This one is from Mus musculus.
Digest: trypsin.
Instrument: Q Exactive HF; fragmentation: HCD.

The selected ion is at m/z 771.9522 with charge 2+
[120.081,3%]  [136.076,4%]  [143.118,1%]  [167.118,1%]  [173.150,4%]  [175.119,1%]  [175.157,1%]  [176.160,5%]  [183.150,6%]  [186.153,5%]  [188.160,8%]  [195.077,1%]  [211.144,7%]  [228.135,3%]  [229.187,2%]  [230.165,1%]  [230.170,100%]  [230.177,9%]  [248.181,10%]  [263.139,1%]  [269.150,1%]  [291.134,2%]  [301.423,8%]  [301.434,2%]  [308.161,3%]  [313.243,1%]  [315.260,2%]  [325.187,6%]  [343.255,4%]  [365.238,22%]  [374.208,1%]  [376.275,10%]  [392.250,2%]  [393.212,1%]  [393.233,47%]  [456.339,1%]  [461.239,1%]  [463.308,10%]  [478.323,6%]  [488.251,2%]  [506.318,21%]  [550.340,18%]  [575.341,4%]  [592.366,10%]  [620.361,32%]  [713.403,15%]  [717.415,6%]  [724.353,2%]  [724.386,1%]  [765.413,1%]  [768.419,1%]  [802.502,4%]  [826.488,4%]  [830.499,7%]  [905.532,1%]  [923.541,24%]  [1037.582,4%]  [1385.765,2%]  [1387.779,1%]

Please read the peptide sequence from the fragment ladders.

Neutral mass 1541.890 Da (precursor m/z 771.9522, 2+).

y series (read from the C-terminus; start 19.018, water plus a proton):
y1 376.275: +357.257 = K(+229.16)
y2 463.308: +87.033 = S
y3 550.340: +87.032 = S
y4 713.403: +163.063 = Y
y5 826.488: +113.085 = L/I
y6 923.541: +97.053 = P
y7 1037.582: +114.041 = N
Step from the last y ion to MH+: 505.32 = a gap, perhaps L/I + Y, after taking off the terminal +229.16

b ladder, read from the N-terminal end, beginning with a proton (1.007):
b1 393.233: +392.226 = Y with the terminal +229.16
b2 506.318: +113.085 = L/I
b3 620.361: +114.043 = N
b4 717.415: +97.054 = P
b5 830.499: +113.084 = L/I

Result: [+229.1629]-YLNPLYSSK[+229.1629], 1541.886 Da (calculated). Telling L from I takes more than these masses.

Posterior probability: 99%
Explained peaks:
y1 376.275
y2 463.308
y3 550.340
y4 713.403
y5 826.488
y6 923.541
y7 1037.582
b1 393.233
b2 506.318
b3 620.361
b4 717.415
b5 830.499
y6-H2O 905.532
a1 365.238
a2 478.323
a3 592.366
a5 802.502
int PL-CO 183.150
int PL 211.144
int LN 228.135
int LNP 325.187
int PLY 374.208
int PLYS 461.239
int NPLY 488.251
Y immonium 136.076
whole tag 230.170